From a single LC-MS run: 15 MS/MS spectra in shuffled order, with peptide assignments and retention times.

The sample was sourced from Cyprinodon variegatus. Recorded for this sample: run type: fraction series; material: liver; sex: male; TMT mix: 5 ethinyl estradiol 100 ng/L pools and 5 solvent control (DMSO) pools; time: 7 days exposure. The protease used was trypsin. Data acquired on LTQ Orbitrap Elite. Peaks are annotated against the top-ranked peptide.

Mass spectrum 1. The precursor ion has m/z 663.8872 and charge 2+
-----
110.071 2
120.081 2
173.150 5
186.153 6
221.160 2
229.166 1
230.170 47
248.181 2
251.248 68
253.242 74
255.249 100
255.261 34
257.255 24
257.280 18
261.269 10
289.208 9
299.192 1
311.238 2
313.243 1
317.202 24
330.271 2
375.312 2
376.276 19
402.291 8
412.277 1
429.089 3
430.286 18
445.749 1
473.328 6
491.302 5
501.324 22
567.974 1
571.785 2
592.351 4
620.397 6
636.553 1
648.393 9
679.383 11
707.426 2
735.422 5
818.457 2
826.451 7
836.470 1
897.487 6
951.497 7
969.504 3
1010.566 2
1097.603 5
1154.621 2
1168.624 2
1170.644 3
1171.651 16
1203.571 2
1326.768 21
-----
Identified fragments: 376.276 (y1 +K(tmt)); 491.302 (y2 +D); 592.351 (y3 +T); 679.383 (y4 +S); 826.451 (y5 +F); 897.487 (y6 +A); 1010.566 (y7 +L); 317.202 (b1 +(tmt)-S); 430.286 (b2 +L); 501.324 (b3 +A); 648.393 (b4 +F); 735.422 (b5 +S); 836.470 (b6 +T); 951.497 (b7 +D); 412.277 (b2-H2O); 818.457 (b6-H2O); 289.208 (a1); 402.291 (a2); 473.328 (a3); 620.397 (a4); 707.426 (a5); 1326.768 (p); 120.081 (F immonium); 230.170 (intact tag)
Proposed peptides: {"(tmt)-SLAFSTDK(tmt)": "99%"}
tR = 97.1 min

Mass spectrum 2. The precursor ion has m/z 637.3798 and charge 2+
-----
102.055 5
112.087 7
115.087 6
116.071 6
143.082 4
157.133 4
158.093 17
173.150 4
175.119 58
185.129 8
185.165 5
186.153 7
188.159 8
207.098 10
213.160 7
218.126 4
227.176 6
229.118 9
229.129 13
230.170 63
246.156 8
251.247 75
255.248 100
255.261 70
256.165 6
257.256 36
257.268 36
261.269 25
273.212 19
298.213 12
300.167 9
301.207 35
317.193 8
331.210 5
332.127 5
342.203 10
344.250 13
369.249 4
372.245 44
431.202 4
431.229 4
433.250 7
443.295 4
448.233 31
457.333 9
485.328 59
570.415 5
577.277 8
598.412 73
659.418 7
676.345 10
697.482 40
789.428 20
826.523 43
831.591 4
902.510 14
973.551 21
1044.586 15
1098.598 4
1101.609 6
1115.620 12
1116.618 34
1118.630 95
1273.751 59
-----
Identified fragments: 175.119 (y1 +R); 246.156 (y2 +A); 317.193 (y3 +A); 448.233 (y4 +M); 577.277 (y5 +E); 676.345 (y6 +V); 789.428 (y7 +L); 902.510 (y8 +I); 973.551 (y9 +A); 301.207 (b1 +(tmt)-A); 372.245 (b2 +A); 485.328 (b3 +I); 598.412 (b4 +L); 697.482 (b5 +V); 826.523 (b6 +E); 158.093 (y1-NH3); 229.129 (y2-NH3); 300.167 (y3-NH3); 273.212 (a1); 344.250 (a2); 457.333 (a3); 570.415 (a4); 1273.751 (p); 115.087 (int(AA-CO)); 143.082 (int(AA)); 157.133 (int(AI-CO)); 185.129 (int(AI)); 185.165 (int(LV-CO)); 213.160 (int(LV)); 227.176 (int(IL)); 229.118 (int(VE)); 298.213 (int(AIL)); 332.127 (int(EMA)); 342.203 (int(LVE)); 102.055 (E immonium); 112.087 (R-NH3 immonium); 230.170 (intact tag)
Proposed peptides: {"(tmt)-AAILVEMAAR": "99%"}
tR = 125.4 min

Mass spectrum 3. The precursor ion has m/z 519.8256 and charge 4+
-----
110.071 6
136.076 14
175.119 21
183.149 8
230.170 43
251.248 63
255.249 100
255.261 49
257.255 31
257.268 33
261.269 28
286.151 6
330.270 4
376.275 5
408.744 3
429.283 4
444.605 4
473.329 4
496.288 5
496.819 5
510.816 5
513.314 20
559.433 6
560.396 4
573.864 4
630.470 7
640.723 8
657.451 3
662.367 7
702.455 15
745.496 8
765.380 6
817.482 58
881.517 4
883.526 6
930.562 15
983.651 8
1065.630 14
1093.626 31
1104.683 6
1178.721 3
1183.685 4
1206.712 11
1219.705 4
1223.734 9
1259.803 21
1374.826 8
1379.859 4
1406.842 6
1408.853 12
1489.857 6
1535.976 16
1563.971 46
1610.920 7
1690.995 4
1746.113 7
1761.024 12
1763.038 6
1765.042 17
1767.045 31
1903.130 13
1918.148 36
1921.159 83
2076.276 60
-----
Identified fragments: 175.119 (y1 +R); 513.314 (y4 +PIQ); 983.651 (y6 +LK(tmt)); 573.864 (y7²⁺ +Y); 1259.803 (y8 +L); 1374.826 (y9 +D); 1489.857 (y10 +D); 702.455 (b2 +(tmt)-K(tmt)D); 817.482 (b3 +D); 930.562 (b4 +L); 1093.626 (b5 +Y); 1206.712 (b6 +L); 1563.971 (b7 +K(tmt)); 286.151 (y2-NH3); 496.288 (y4-NH3); 559.433 (a1); 1065.630 (a5); 1178.721 (a6); 1535.976 (a7); 2076.276 (p); 136.076 (Y immonium); 230.170 (intact tag)
Proposed peptides: {"(tmt)-K(tmt)DDLYLK(tmt)PIQR": "99%"}
tR = 90.4 min

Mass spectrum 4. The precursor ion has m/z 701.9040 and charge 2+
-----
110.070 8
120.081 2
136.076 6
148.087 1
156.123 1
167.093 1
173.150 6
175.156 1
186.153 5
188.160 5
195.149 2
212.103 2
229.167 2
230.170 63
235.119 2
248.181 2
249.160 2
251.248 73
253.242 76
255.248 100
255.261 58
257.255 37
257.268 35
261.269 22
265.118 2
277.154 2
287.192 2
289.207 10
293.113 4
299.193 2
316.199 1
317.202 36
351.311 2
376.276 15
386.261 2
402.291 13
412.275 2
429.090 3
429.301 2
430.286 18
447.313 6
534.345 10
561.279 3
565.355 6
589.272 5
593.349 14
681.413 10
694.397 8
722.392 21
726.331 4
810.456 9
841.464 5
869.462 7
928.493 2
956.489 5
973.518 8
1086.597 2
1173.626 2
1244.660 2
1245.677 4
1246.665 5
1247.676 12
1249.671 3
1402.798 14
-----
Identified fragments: 376.276 (y1 +K(tmt)); 447.313 (y2 +A); 534.345 (y3 +S); 681.413 (y4 +F); 810.456 (y5 +E); 973.518 (y6 +Y); 1086.597 (y7 +I); 317.202 (b1 +(tmt)-S); 430.286 (b2 +I); 593.349 (b3 +Y); 722.392 (b4 +E); 869.462 (b5 +F); 956.489 (b6 +S); 429.301 (y2-H2O); 412.275 (b2-H2O); 289.207 (a1); 402.291 (a2); 565.355 (a3); 694.397 (a4); 841.464 (a5); 928.493 (a6); 1402.798 (p); 120.081 (F immonium); 136.076 (Y immonium); 230.170 (intact tag)
Proposed peptides: {"(tmt)-SIYEFSAK(tmt)": "99%"}
tR = 108.0 min

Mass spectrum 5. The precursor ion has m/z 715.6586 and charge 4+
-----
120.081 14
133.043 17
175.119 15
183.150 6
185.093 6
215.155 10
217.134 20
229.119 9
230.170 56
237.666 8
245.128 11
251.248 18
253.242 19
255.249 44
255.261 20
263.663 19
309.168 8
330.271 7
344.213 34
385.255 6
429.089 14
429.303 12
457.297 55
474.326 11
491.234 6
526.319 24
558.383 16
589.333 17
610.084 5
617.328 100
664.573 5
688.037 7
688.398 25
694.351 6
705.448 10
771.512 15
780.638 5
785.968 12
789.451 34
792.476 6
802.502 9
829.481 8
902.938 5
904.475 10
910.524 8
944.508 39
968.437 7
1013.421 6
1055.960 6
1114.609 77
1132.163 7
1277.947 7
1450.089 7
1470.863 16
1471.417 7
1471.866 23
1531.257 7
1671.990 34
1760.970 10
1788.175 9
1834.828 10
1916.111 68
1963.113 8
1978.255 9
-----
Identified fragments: 175.119 (y1 +R); 789.451 (y7); 904.475 (y8 +D); 1114.609 (y10 +PL); 1471.866 (y11 +K(tmt)); 785.968 (y12²⁺ +V); 1671.990 (y13 +T); 1916.111 (y15 +PF); 344.213 (b1 +(tmt)-N); 457.297 (b2 +I); 617.328 (b3 +C(cam)); 829.481 (b5 +VI); 944.508 (b6 +D); 429.303 (a2); 589.333 (a3); 217.134 (int(PF-CO)); 229.119 (int(ID)); 245.128 (int(PF)); 558.383 (int(TVK(tmt))); 705.448 (int(FTVK(tmt))); 802.502 (int(PFTVK(tmt))); 120.081 (F immonium); 133.043 (C(cam) immonium); 230.170 (intact tag)
Proposed peptides: {"(tmt)-NIC(cam)VIDPFTVK(tmt)PLDAETILSR": "99%"}
tR = 173.4 min

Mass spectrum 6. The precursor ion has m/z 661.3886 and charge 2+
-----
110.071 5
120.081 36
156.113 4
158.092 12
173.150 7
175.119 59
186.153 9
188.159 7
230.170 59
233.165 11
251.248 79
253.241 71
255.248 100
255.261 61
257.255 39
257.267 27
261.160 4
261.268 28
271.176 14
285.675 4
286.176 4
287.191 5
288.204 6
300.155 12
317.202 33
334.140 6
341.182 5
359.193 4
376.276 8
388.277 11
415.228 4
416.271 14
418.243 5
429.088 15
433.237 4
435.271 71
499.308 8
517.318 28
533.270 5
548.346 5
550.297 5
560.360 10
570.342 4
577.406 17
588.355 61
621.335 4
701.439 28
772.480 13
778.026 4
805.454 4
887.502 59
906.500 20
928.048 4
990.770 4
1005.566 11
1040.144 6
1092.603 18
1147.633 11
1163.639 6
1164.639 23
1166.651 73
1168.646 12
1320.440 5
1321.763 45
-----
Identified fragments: 175.119 (y1 +R); 288.204 (y2 +I); 435.271 (y3 +F); 550.297 (y4 +D); 621.335 (y5 +A); 805.454 (y7 +AI); 906.500 (y8 +T); 1005.566 (y9 +V); 317.202 (b1 +(tmt)-S); 416.271 (b2 +V); 517.318 (b3 +T); 588.355 (b4 +A); 701.439 (b5 +I); 772.480 (b6 +A); 887.502 (b7 +D); 158.092 (y1-NH3); 271.176 (y2-NH3); 418.243 (y3-NH3); 533.270 (y4-NH3); 499.308 (b3-H2O); 570.342 (b4-H2O); 388.277 (a2); 560.360 (a4); 1321.763 (p); 286.176 (int(TAI)); 300.155 (int(IAD)); 334.140 (int(ADF)); 120.081 (F immonium); 230.170 (intact tag)
Proposed peptides: {"(tmt)-SVTAIADFIR": "99%"}
tR = 137.4 min

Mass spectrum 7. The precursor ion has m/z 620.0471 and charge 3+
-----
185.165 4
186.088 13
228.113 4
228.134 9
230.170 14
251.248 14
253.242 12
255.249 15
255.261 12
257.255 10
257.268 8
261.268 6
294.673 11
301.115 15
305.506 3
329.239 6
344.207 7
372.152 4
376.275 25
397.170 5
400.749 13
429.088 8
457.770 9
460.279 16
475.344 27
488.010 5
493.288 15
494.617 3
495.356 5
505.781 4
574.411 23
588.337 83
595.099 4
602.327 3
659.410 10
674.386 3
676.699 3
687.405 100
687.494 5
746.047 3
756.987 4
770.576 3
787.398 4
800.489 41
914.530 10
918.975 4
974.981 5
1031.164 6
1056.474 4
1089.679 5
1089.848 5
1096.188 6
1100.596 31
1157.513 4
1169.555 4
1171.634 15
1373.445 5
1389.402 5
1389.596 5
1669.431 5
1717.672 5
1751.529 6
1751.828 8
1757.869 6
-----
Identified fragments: 376.275 (y1 +K(tmt)); 475.344 (y2 +V); 574.411 (y3 +V); 687.494 (y4 +L); 329.239 (b1 +(tmt)-V); 460.279 (b2 +M); 588.337 (b3 +Q); 687.405 (b4 +V); 800.489 (b5 +I); 914.530 (b6 +N); 1100.596 (b8 +AD); 1171.634 (b9 +A); 659.410 (a4); 186.088 (int(NA)); 228.134 (int(QV)); 301.115 (int(NAD)); 372.152 (int(NADA)); 230.170 (intact tag)
Proposed peptides: {"(tmt)-VMQVINADALVVK(tmt)": "99%"}
tR = 150.1 min

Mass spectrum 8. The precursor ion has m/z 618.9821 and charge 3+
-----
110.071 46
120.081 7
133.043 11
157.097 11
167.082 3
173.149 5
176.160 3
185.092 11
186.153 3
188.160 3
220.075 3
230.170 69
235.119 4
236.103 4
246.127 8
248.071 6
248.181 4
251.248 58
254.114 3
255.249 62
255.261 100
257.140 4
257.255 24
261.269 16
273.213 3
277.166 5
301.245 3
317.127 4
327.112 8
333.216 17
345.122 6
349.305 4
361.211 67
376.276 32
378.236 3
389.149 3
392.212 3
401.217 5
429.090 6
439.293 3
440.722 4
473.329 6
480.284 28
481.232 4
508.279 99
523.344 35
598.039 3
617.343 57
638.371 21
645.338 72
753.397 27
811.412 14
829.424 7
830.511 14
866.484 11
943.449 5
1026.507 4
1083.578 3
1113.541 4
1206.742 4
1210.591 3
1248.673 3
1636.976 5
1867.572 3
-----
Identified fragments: 376.276 (y1 +K(tmt)); 523.344 (y2 +F); 638.371 (y3 +D); 753.397 (y4 +D); 866.484 (y5 +L); 1026.507 (y6 +C(cam)); 1113.541 (y7 +S); 1210.591 (y8 +P); 361.211 (b1 +(tmt)-M); 508.279 (b2 +F); 645.338 (b3 +H); 829.424 (b5 +PS); 811.412 (b5-H2O); 333.216 (a1); 480.284 (a2); 617.343 (a3); 157.097 (int(PS-CO)); 167.082 (int(PS-H2O)); 185.092 (int(PS)); 220.075 (int(SC(cam)-CO)); 235.119 (int(HP)); 248.071 (int(SC(cam))); 327.112 (int(PSC(cam)-H2O)); 345.122 (int(PSC(cam))); 389.149 (int(C(cam)LD)); 110.071 (H immonium); 120.081 (F immonium); 133.043 (C(cam) immonium); 230.170 (intact tag)
Proposed peptides: {"(tmt)-MFHPSC(cam)LDDFK(tmt)": "99%"}
tR = 115.5 min

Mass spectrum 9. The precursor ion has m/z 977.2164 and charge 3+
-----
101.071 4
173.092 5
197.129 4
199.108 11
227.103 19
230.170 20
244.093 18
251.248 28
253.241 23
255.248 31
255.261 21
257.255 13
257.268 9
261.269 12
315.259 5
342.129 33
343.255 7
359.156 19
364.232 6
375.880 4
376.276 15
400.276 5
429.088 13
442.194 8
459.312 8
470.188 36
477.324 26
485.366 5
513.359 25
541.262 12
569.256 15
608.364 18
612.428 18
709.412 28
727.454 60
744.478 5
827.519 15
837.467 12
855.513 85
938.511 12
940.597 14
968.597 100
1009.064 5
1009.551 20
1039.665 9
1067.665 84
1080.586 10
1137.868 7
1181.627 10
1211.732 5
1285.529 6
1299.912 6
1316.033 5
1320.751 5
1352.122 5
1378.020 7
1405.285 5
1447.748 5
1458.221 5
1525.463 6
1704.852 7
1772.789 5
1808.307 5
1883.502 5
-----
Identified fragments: 376.276 (y1 +K(tmt)); 477.324 (y2 +T); 608.364 (y3 +M); 709.412 (y4 +T); 837.467 (y5 +Q); 938.511 (y6 +T); 1009.551 (y7 +A); 1080.586 (y8 +A); 343.255 (b1 +(tmt)-I); 400.276 (b2 +G); 513.359 (b3 +L); 612.428 (b4 +V); 727.454 (b5 +D); 855.513 (b6 +Q); 968.597 (b7 +L); 1067.665 (b8 +V); 459.312 (y2-H2O); 315.259 (a1); 485.366 (a3); 827.519 (a6); 940.597 (a7); 1039.665 (a8); 173.092 (int(TA)); 197.129 (int(VP)); 199.108 (int(PE-CO)); 227.103 (int(PE)); 244.093 (int(DQ)); 342.129 (int(PED)); 470.188 (int(PEDQ)); 569.256 (int(PEDQV)); 101.071 (Q immonium); 230.170 (intact tag)
Proposed peptides: {"(tmt)-IGLVDQLVPEDQVLTAATQTMTK(tmt)": "99%"}
tR = 188.7 min

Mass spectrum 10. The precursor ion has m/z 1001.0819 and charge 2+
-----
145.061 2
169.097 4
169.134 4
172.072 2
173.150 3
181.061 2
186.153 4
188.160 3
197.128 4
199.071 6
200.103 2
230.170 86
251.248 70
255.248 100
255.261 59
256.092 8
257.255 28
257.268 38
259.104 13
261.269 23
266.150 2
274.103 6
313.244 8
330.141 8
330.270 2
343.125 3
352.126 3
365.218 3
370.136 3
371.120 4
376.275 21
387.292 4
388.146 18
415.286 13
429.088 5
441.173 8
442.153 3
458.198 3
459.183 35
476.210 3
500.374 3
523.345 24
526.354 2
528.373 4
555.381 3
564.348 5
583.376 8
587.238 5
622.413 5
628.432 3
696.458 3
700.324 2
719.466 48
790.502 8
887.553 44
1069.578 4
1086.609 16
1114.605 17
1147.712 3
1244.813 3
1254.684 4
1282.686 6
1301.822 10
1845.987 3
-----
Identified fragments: 376.275 (y1 +K(tmt)); 523.345 (y2 +F); 622.413 (y3 +V); 719.466 (y4 +P); 790.502 (y5 +A); 887.553 (y6 +P); 1244.813 (y7 +K(tmt)); 274.103 (b3 +(ac)-SSG); 388.146 (b4 +N); 459.183 (b5 +A); 587.238 (b6 +Q); 700.324 (b7 +I); 1114.605 (b9 +GK(tmt)); 1282.686 (b11 +PA); 199.071 (b2-H2O); 256.092 (b3-H2O); 370.136 (b4-H2O); 371.120 (b4-NH3); 441.173 (b5-H2O); 442.153 (b5-NH3); 1086.609 (a9); 259.104 (int(SGN)); 266.150 (int(PAP)); 330.141 (int(SGNA)); 365.218 (int(PAPV)); 526.354 (int(K(tmt)PA)); 528.373 (int(IGK(tmt))); 583.376 (int(GK(tmt)PA)); 230.170 (intact tag)
Proposed peptides: {"(ac)-SSGNAQIGK(tmt)PAPVFK(tmt)": "99%"}
tR = 104.7 min

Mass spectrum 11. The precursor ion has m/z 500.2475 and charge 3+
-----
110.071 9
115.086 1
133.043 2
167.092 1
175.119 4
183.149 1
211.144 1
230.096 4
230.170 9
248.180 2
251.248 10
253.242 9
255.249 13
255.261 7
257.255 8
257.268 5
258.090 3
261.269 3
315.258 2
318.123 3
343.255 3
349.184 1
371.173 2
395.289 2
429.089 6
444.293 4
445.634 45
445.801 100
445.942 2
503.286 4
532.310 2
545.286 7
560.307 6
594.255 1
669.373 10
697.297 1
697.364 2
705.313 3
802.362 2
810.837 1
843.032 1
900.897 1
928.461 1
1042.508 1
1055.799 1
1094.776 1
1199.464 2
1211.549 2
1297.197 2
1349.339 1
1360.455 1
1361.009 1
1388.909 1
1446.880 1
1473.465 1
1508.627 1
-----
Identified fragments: 175.119 (y1 +R); 545.286 (y4 +PIC(cam)); 705.313 (y5 +C(cam)); 802.362 (y6 +P); 343.255 (b1 +(tmt)-I); 503.286 (b2 +C(cam)); 560.307 (b3 +G); 697.364 (b4 +H); 349.184 (b4²⁺); 318.123 (y2-NH3); 315.258 (a1); 532.310 (a3); 669.373 (a4); 110.071 (H immonium); 133.043 (C(cam) immonium); 230.170 (intact tag)
Proposed peptides: {"(tmt)-IC(cam)GHPC(cam)PIC(cam)R": "99%"}
tR = 56.5 min

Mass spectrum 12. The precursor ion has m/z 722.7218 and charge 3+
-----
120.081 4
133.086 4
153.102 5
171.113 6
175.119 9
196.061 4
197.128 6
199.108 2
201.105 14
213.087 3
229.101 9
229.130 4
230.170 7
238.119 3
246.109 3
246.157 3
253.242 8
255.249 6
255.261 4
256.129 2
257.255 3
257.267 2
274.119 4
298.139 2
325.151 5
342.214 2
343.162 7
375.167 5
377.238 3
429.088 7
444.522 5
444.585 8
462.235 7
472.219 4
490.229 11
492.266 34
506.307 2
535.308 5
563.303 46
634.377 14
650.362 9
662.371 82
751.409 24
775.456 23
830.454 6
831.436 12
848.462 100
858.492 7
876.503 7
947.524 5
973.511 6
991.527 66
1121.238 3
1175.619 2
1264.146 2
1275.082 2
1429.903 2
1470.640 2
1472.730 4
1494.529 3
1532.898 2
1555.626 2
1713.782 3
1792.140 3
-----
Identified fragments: 175.119 (y1 +R); 246.157 (y2 +A); 506.307 (y4 +FI); 650.362 (y6 +GS); 751.409 (y7 +T); 848.462 (y8 +P); 947.524 (y9 +V); 1175.619 (y11 +PM); 377.238 (b1 +(tmt)-F); 492.266 (b2 +D); 563.303 (b3 +A); 662.371 (b4 +V); 775.456 (b5 +L); 876.503 (b6 +T); 991.527 (b7 +D); 229.130 (y2-NH3); 342.214 (y3-NH3); 830.454 (y8-H2O); 831.436 (y8-NH3); 858.492 (b6-H2O); 973.511 (b7-H2O); 535.308 (a3); 634.377 (a4); 171.113 (int(AV)); 197.128 (int(VP)); 199.108 (int(PT)); 201.105 (int(PM-CO)); 213.087 (int(DP)); 229.101 (int(PM)); 238.119 (int(PTG-H2O)); 246.109 (int(TGS)); 256.129 (int(PTG)); 343.162 (int(PTGS)); 490.229 (int(PTGSF)); 120.081 (F immonium); 230.170 (intact tag)
Proposed peptides: {"(tmt)-FDAVLTDPMVPTGSFIAR": "99%"}
tR = 174.6 min

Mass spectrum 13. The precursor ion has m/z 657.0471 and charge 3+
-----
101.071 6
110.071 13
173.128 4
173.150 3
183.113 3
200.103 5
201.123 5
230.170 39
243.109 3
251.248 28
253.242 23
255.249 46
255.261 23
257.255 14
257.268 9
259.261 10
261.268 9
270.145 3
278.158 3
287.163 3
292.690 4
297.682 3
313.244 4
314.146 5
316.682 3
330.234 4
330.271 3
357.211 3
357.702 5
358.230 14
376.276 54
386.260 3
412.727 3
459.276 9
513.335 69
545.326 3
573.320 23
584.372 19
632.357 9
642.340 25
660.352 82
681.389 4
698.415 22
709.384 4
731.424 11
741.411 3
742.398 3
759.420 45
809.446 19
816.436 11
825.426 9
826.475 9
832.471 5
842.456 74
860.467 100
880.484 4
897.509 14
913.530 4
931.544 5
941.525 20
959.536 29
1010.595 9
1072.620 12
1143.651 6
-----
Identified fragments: 376.276 (y1 +K(tmt)); 513.335 (y2 +H); 584.372 (y3 +A); 292.690 (y3²⁺); 698.415 (y4 +N); 826.475 (y5 +Q); 897.509 (y6 +A); 1010.595 (y7 +L); 358.230 (b1 +(tmt)-Q); 459.276 (b2 +T); 573.320 (b3 +N); 660.352 (b4 +S); 759.420 (b5 +V); 860.467 (b6 +T); 959.536 (b7 +V); 1072.620 (b8 +L); 1143.651 (b9 +A); 681.389 (y4-NH3); 809.446 (y5-NH3); 880.484 (y6-NH3); 642.340 (b4-H2O); 741.411 (b5-H2O); 742.398 (b5-NH3); 842.456 (b6-H2O); 941.525 (b7-H2O); 330.234 (a1); 545.326 (a3); 632.357 (a4); 731.424 (a5); 832.471 (a6); 931.544 (a7); 173.128 (int(VT-CO)); 183.113 (int(VT-H2O)); 200.103 (int(AQ)); 201.123 (int(VT)); 243.109 (int(QN)); 314.146 (int(AQN)); 101.071 (Q immonium); 110.071 (H immonium); 230.170 (intact tag)
Proposed peptides: {"(tmt)-QTNSVTVLAQNAHK(tmt)": "99%"}
tR = 77.8 min

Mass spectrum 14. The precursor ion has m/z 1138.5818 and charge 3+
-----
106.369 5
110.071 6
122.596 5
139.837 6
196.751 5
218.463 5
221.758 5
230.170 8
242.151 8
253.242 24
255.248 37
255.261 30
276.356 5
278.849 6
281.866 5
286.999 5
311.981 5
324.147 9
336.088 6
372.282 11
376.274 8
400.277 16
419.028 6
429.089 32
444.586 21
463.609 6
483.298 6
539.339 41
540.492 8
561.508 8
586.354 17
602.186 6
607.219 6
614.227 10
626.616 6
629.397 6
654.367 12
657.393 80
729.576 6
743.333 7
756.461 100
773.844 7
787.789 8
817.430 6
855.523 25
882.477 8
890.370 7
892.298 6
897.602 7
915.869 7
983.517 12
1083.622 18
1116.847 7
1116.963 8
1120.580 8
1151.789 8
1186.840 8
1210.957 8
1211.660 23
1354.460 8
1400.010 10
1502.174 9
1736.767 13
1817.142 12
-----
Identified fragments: 376.274 (y1 +K(tmt)); 539.339 (y2 +Y); 654.367 (y3 +D); 882.477 (y5 +LD); 983.517 (y6 +T); 1120.580 (y7 +H); 400.277 (b2 +(tmt)-GL); 586.354 (b3 +W); 657.393 (b4 +A); 756.461 (b5 +V); 855.523 (b6 +V); 1083.622 (b8 +NN); 1211.660 (b10 +AG); 372.282 (a2); 629.397 (a4); 242.151 (int(AGI)); 324.147 (int(WH)); 614.227 (int(PSGPC(cam)D)); 110.071 (H immonium); 230.170 (intact tag)
Proposed peptides: {"(tmt)-GLWAVVNNAGIAVPSGPC(cam)DWHTLDDYK(tmt)": "99%"}
tR = 175.0 min

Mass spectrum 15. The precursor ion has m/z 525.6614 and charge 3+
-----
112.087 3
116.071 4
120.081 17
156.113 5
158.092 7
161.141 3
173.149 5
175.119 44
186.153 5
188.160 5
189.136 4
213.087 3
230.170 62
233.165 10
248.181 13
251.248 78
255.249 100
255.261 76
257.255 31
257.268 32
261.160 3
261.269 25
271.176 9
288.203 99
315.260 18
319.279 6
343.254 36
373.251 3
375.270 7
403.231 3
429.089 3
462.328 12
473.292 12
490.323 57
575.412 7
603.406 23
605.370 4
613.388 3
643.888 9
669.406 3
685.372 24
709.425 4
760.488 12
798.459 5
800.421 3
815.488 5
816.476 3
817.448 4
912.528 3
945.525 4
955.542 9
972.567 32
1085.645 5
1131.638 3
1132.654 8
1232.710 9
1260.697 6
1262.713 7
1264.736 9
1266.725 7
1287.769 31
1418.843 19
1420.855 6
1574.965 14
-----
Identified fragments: 175.119 (y1 +R); 288.203 (y2 +L); 403.231 (y3 +D); 760.488 (y4 +K(tmt)); 972.567 (y6 +PD); 1085.645 (y7 +I); 1232.710 (y8 +F); 343.254 (b1 +(tmt)-L); 490.323 (b2 +F); 603.406 (b3 +I); 815.488 (b5 +PD); 1287.769 (b7 +K(tmt)D); 158.092 (y1-NH3); 271.176 (y2-NH3); 955.542 (y6-NH3); 315.260 (a1); 462.328 (a2); 575.412 (a3); 1574.965 (p); 213.087 (int(PD)); 233.165 (int(FI-CO)); 261.160 (int(FI)); 473.292 (int(DK(tmt))); 685.372 (int(PDK(tmt)D)); 798.459 (int(PDK(tmt)DL)); 112.087 (R-NH3 immonium); 120.081 (F immonium); 230.170 (intact tag)
Proposed peptides: {"(tmt)-LFIPDK(tmt)DLR": "99%"}
tR = 116.1 min